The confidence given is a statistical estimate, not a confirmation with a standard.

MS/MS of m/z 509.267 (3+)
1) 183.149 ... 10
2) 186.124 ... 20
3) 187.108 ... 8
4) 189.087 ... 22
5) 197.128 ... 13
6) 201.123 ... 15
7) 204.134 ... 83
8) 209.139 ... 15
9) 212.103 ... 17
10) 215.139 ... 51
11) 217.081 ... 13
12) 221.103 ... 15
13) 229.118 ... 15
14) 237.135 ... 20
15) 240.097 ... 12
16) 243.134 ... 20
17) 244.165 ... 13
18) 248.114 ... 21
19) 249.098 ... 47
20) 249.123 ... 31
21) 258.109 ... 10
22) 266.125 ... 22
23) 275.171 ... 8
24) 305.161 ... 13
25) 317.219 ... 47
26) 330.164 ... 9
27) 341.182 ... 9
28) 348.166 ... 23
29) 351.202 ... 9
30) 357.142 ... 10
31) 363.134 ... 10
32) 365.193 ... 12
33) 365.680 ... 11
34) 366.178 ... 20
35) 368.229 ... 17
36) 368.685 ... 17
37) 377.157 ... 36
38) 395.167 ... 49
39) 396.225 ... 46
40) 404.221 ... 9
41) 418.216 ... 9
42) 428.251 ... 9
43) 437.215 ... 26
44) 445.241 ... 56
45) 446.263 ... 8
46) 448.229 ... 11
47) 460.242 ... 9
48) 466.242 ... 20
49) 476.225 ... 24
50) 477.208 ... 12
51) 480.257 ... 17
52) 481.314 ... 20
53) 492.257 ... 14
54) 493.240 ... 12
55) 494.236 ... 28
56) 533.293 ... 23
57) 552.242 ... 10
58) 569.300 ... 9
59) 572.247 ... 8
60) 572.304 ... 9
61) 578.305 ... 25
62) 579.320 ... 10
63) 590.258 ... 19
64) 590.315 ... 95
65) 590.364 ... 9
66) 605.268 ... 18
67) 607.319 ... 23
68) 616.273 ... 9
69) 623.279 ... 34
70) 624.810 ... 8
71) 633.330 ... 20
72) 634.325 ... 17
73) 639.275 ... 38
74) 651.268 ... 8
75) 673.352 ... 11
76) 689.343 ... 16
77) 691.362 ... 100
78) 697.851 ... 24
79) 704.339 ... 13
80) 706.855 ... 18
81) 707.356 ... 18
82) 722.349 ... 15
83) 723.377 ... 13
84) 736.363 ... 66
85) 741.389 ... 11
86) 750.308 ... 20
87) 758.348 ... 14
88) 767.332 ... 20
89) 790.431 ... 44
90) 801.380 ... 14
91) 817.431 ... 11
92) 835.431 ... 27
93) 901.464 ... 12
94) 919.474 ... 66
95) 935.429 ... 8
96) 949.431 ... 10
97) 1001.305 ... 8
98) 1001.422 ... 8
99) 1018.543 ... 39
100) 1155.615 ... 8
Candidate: IEQHVEVTGSELGK
How sure: 0.99
Molecular formula: C65H108N18O24 | Theoretical neutral mass: 1524.7784 Da | Explained intensity: 58% | Protein: Glutamate synthase [NADPH] large chain (gltB, Q8KFC6) | Species: Chlorobaculum tepidum | Observed mass: 1524.779 Da
Fragment matches: {"691.36": "y7", "590.32": "y6", "204.13": "y2", "919.47": "y9", "736.36": "b6", "215.14": "a2", "395.17": "EQH internal", "317.22": "y3", "790.43": "y8", "1018.54": "y10", "377.16": "EQH-H2O internal", "494.24": "EQHV internal", "835.43": "b7", "578.31": "y11²⁺", "697.85": "y13-H2O²⁺", "533.29": "y5", "607.32": "b5", "348.17": "HVE-H2O internal", "189.09": "SE-CO internal", "266.13": "QH internal", "633.33": "y12-H2O²⁺", "243.13": "b2", "186.12": "y2-H2O", "366.18": "HVE internal", "237.14": "HV internal", "707.36": "y13²⁺ isotope", "706.86": "y13²⁺", "368.69": "b6²⁺", "201.12": "VT internal", "229.12": "VE internal", "209.14": "HV-CO internal", "217.08": "SE internal", "901.46": "y9-H2O", "240.10": "EQ-H2O internal", "365.19": "QHV internal", "673.35": "y7-H2O", "258.11": "EQ internal", "572.30": "y6-H2O", "569.30": "y11-H2O²⁺", "460.24": "y9²⁺", "418.22": "b7²⁺", "428.25": "y4-H2O", "330.16": "EVT internal", "187.11": "y2-NH3", "446.26": "y4"}

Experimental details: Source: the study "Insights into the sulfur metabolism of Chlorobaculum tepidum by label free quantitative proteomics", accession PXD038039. The biological material was derived from Chlorobaculum tepidum TLS. Sample conditions: material: whole cell lysate; time: 20 hours post incubation. Digestion protease: trypsin. Fragmentation technique: HCD.